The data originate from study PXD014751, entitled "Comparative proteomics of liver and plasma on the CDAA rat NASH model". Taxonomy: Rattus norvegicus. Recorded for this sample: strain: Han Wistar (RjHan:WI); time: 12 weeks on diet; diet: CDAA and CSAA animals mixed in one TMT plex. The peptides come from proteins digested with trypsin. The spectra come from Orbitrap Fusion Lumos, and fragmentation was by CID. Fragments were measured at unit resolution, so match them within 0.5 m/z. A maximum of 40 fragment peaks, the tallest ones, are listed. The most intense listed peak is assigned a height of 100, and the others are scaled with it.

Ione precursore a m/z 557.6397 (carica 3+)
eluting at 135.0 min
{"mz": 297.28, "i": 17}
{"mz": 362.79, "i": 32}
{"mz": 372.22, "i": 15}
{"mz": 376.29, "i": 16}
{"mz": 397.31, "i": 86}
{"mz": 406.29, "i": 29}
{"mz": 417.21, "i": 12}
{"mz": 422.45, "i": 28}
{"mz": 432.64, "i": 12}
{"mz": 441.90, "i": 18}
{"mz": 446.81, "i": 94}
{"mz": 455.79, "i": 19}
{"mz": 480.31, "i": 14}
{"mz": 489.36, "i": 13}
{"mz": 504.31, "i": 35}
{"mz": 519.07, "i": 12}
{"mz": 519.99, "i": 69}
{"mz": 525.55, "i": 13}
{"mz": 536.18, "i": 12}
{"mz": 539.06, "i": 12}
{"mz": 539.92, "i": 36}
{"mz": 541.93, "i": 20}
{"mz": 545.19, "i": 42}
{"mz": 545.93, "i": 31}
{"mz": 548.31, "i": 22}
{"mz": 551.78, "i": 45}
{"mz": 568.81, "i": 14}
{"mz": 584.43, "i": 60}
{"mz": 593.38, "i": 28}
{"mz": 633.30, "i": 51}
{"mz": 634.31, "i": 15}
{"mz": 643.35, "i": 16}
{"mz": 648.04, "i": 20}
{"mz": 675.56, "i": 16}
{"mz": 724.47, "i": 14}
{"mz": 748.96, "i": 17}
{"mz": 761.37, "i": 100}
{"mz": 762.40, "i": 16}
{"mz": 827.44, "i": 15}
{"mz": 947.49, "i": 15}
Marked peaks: 297.28 -> b3 2+ | 362.79 -> b4 2+ | 406.29 -> b5 2+ | 417.21 -> y3 | 446.81 -> b6-H2O 2+ | 455.79 -> b6 2+ | 480.31 -> b2 | 504.31 -> y4 | 519.99 -> b7 2+ | 539.92 -> y9 2+ | 551.78 -> precursor-H2O 3+ | 584.43 -> b8 2+ | 593.38 -> b3 | 633.30 -> y5 | 634.31 -> y5 isotope | 675.56 -> b10-H2O 2+ | 724.47 -> b4 | 748.96 -> b11 2+ | 761.37 -> y6 | 762.40 -> y6 isotope | 947.49 -> y8
Plausible peptides:
#1 (tmt)-HLLMSVQESLER (confidence 99%)
Monoisotopic mass: 1669.9024 Da
Matched intensity: 64%
Backbone bonds with an ion: 9 of 11
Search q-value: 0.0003
Source protein: Glutamate dehydrogenase 1, mitochondrial (Glud1, P10860)
Protein positions: 465-476
Species: Rattus norvegicus
Neutral mass: 1669.897 Da
Order not fixed by the main ion series: H1-L2, L10-E11